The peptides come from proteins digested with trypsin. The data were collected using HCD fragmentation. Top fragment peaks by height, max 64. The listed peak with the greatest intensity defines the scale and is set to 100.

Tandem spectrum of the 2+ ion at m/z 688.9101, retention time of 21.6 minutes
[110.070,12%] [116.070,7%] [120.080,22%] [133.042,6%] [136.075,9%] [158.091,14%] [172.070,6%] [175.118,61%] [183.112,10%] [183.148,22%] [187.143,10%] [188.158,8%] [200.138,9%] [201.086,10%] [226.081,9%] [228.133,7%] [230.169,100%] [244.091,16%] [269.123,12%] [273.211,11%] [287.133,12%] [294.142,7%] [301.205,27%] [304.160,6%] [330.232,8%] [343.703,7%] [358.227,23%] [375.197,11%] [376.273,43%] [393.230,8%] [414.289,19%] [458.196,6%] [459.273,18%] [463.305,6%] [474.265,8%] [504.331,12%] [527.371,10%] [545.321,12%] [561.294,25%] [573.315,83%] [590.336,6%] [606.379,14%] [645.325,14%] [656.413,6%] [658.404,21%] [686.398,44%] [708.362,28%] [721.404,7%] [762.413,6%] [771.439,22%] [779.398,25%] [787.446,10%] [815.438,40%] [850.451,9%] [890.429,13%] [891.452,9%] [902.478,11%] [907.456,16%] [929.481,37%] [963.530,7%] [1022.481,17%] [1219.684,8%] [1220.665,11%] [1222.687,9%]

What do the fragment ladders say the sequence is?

Converting the precursor at m/z 688.9101 (2+) to neutral mass gives 1375.806 Da.

From a start of water plus a proton (19.018), the y ions read from the C-terminal end:
y1 376.273: +357.255 = K(+229.16)
y3 606.379: +230.106 = a gap, perhaps E + T, or M + V
y4 721.404: +115.025 = D
y5 850.451: +129.047 = E
y6 963.530: +113.079 = L/I
Whole peptide (MH+) minus the last y ion: 413.28 = a gap, perhaps A + L/I, after taking off the terminal +229.16

b ions read from the N-terminal end; the starting point is a proton (1.007):
b1 301.205: +300.198 = A with the terminal +229.16
b2 414.289: +113.084 = L/I
b3 527.371: +113.082 = L/I
b4 656.413: +129.042 = E
b5 771.439: +115.026 = D
b6 902.478: +131.039 = M
Subtract the last b ion from the whole peptide (MH+, less water): 456.32 = a gap, perhaps K(+229.16) + V

Between the cleavages of b 902.478 and y 376.273, by the precursor mass: 99.07 = V

Matched peptide: [TMT6plex]-AILEDMVK[TMT6plex]. Calculated mass: 1375.815 Da. Note that the steps do not separate L from I.

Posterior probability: 99%
What each peak is:
ion	m/z
intact tag	230.169
a1	273.211
b1	301.205
y1	376.273
b2	414.289
b3	527.371
y3	606.379
b4	656.413
y4	721.404
b5	771.439
y5	850.451
b6	902.478
y6	963.530